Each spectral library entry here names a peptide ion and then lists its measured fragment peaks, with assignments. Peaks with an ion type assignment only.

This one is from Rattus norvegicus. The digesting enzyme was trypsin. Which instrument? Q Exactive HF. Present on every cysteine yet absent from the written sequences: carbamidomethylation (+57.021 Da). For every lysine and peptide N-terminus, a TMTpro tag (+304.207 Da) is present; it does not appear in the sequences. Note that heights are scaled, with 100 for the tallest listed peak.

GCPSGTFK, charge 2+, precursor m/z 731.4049
305.214   19 <cleaved tag>;
362.236   24 <b1>;
451.320   38 <y1>;
494.272   32 <a2>;
522.266   62 <b2>;
598.388   29 <y2>;
678.358   7 <a4>;
699.436   13 <y3>;
706.351   19 <b4>;
722.399   10 <p-H2O²⁺>;
756.458   27 <y4>;
763.374   13 <b5>;
836.426   7 <a6>;
843.489   11 <y5>;
846.410   4 <b6-H2O>;
864.420   23 <b6>;
922.531   7 <y6-H2O>;
940.542   100 <y6>;
983.496   8 <a7>;
993.474   4 <b7-H2O>;
1011.489   23 <b7>;
1100.574   17 <y7>
Posterior probability: 99%

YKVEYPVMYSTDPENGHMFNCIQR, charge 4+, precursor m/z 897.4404
110.071   16 <immonium H>;
136.076   40 <immonium Y>;
175.119   9 <y1>;
303.177   4 <y2>;
305.214   7 <cleaved tag>;
576.293   5 <y4>;
661.421   5 <internal-KVE>;
690.335   14 <y5>;
824.484   50 <internal-KVEY>;
837.403   39 <y6>;
968.444   45 <y7>;
1105.503   18 <y8>;
1162.524   14 <y9>;
1276.568   19 <y10>;
1405.609   5 <y11>;
1485.639   13 <y12-NH3>;
1502.662   100 <y12>;
1617.688   4 <y13>;
2085.086   42 <b12>;
2311.180   5 <b14>;
2591.308   5 <a17>;
2619.303   4 <b17>;
3586.740   8 <p>
Posterior probability: 99%

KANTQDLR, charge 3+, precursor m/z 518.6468
112.087   3 <immonium R-NH3>;
158.092   6 <y1-NH3>;
175.119   26 <y1>;
271.176   5 <y2-NH3>;
288.203   100 <y2>;
305.215   7 <cleaved tag>;
403.230   2 <y3>;
404.780   3 <b2²⁺>;
512.326   3 <b4²⁺>;
737.516   5 <b1>;
746.380   2 <y6>;
817.415   9 <y7>;
922.596   6 <b3>;
1266.730   49 <b6>;
1553.923   45 <p>
Posterior probability: 99%